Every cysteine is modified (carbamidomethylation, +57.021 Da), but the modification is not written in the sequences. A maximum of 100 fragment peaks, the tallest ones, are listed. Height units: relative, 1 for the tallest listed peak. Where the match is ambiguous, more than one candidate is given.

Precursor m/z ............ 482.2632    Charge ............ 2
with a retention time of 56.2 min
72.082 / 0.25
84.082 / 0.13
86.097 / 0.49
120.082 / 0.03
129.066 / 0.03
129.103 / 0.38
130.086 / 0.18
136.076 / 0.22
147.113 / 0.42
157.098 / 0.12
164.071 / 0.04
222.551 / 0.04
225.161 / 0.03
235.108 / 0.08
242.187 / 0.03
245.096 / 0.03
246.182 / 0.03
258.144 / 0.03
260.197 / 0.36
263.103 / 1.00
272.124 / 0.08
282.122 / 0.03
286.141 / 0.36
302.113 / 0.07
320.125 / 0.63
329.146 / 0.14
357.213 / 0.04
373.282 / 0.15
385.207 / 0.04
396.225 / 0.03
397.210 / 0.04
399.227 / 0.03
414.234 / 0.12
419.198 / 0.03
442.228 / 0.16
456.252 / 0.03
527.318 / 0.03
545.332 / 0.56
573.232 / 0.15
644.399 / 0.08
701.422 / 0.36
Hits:
#1 (+27.99)-YAGVGDIIK 0.80
Marked peaks:
m/z 72.082: immonium V
m/z 84.082: immonium K-17
m/z 86.097: immonium L/I
m/z 129.066: int. AG
m/z 129.103: y1-18
m/z 130.086: y1-17
m/z 136.076: immonium Y
m/z 147.113: y1
m/z 157.098: int. GV
m/z 164.071: a1
m/z 235.108: a2
m/z 242.187: y2-18
m/z 260.197: y2
m/z 263.103: b2
m/z 272.124: int. VGD
m/z 286.141: int. GDI
m/z 302.113: b3-18
m/z 320.125: b3
m/z 329.146: int. GVGD
m/z 373.282: y3
m/z 385.207: int. VGDI
m/z 399.227: int. GDII
m/z 527.318: y5-18
m/z 545.332: y5
m/z 573.232: b6-18
m/z 644.399: y6
m/z 701.422: y7

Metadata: The peptides result from digestion with trypsin. Fragmentation method: HCD.